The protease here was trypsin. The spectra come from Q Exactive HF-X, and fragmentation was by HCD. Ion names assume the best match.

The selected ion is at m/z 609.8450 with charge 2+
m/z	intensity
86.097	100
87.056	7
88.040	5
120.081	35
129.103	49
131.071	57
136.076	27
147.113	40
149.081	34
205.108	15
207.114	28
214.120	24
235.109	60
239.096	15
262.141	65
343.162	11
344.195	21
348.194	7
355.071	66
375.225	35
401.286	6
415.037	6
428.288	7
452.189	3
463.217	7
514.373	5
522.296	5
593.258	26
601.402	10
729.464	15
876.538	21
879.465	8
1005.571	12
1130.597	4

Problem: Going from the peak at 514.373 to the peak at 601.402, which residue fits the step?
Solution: The difference is 87.029, which corresponds to serine (S), residue mass 87.032.

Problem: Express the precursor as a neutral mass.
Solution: 1217.675 Da; that is (m/z − 1.00728) times 2.

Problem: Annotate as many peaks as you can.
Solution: y(3) (401.286); y(4) (514.373); y(5) (601.402); y(6) (729.464); y(7) (876.538); y(8) (1005.571); b(2) (214.120); b(3) (343.162); immonium L/I (86.097); immonium N (87.056); immonium F (120.081)

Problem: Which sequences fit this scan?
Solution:
1. VNEFQSILIR, near certain

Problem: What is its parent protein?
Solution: Uncharacterized protein (PF3D7_1312700, Q8IEJ5), residues 543 to 552.

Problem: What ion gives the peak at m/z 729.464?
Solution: m/z 729.464 is identified as y(6), representing the last 6 residues (QSILIR), charge 1+.